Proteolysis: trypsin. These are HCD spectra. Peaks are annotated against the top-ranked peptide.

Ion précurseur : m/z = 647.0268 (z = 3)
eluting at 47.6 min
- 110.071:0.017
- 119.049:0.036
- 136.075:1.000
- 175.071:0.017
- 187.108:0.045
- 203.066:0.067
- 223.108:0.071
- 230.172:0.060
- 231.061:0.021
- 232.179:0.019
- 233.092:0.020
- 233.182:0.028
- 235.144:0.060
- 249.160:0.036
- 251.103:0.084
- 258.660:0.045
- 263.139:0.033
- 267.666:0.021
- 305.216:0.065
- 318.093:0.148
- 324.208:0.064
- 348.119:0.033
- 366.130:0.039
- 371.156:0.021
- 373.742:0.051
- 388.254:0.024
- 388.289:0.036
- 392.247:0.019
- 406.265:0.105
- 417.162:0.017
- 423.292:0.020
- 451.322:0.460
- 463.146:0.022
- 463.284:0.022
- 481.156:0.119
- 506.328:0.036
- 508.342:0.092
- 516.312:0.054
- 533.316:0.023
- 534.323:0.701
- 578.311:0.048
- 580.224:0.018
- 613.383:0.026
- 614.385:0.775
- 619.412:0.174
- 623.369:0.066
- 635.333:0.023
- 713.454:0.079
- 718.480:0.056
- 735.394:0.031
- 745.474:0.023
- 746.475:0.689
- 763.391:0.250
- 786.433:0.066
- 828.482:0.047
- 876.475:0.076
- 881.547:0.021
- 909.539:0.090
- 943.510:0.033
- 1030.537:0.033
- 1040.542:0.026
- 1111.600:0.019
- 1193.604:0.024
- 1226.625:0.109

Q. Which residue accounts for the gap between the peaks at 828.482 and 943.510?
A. Difference 115.028, in line with aspartate (D) (residue mass 115.027).

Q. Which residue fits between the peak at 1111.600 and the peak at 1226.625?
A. The difference is 115.025, which corresponds to aspartate (D), residue mass 115.027.

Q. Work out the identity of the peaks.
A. y1 = 451.322, y2 = 614.385, y3 = 713.454, y4 = 828.482, y5 = 943.510, y6 = 1030.537, y7 = 1193.604, b1 = 406.265, b2 = 534.323, b4 = 746.475, b5 = 909.539, b7 = 1111.600, b8 = 1226.625, b2-H2O = 516.312, a2 = 506.328, a3 = 619.412, a4 = 718.480, a5 = 881.547, internal-SD-CO = 175.071, internal-SD = 203.066, internal-YS-CO = 223.108, internal-DD = 231.061, internal-YS-H2O = 233.092, internal-VY-CO = 235.144, internal-YS = 251.103, internal-VY = 263.139, internal-SDD = 318.093, internal-YSD-H2O = 348.119, internal-YSD = 366.130, internal-SDDV = 417.162, internal-YSDD = 481.156, imm Y = 136.075, tag ion = 305.216

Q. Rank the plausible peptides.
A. [TMTpro]-TQIVYSDDVYK[TMTpro]
P(correct): 0.99

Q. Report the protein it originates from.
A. Negative elongation factor E (NELFE, P18615), residues 363 to 373.

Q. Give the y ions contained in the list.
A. y1, y2, y3, y4, y5, y6 and y7.